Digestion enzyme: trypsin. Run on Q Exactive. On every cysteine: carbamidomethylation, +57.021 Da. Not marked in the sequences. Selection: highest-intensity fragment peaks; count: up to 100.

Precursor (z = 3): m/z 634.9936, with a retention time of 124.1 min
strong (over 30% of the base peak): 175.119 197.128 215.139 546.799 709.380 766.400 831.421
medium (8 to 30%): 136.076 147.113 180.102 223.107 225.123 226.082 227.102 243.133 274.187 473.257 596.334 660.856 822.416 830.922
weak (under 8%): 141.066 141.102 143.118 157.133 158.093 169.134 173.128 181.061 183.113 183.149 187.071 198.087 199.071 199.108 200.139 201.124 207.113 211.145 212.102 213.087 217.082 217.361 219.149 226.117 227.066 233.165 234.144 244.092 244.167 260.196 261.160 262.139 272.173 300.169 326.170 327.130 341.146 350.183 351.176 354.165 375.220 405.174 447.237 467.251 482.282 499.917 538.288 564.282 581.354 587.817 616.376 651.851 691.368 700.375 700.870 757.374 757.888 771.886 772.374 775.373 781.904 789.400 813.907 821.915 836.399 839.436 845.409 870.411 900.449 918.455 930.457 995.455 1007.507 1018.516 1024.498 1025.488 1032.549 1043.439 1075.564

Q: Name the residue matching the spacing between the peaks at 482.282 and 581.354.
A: The distance between the peaks is 99.072, which fits the residue mass of valine (V), 99.068.

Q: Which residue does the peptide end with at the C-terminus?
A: Arginine, written R.

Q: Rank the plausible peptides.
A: ELENPEVPREEVLGHR, probability 99%

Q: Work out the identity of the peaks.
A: y12++ at 709.380, a2 at 215.139, y13++ at 766.400, y9++ at 546.799, y14++ 13C at 831.421, y1 at 175.119, internal VP at 197.128, y14++ at 830.922, y10++ at 596.334, b2-H2O at 225.123, b2 at 243.133, y7-NH3 at 822.416, y11++ at 660.856, internal PE at 227.102, internal EN-H2O at 226.082, y9-NH3 at 1075.564, internal EN at 244.092, y11-H2O++ at 651.851, y12-NH3++ at 700.870, internal VP-CO at 169.134, y13-NH3++ at 757.888, y14-H2O++ at 821.915, y12-H2O++ at 700.375, b3-H2O at 354.165, internal PEV at 326.170, y7 at 839.436, internal PE-CO at 199.108, y9-NH3++ at 538.288, y5 at 581.354, internal NP at 212.102, y1-NH3 at 158.093, internal ENP at 341.146, y4 at 482.282, y10-NH3++ at 587.817

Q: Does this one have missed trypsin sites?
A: 1 in total, after R9.

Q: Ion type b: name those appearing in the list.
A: b2.

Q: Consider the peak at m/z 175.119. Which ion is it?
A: At m/z 175.119: y1, corresponding to the last residue (R), charge 1+.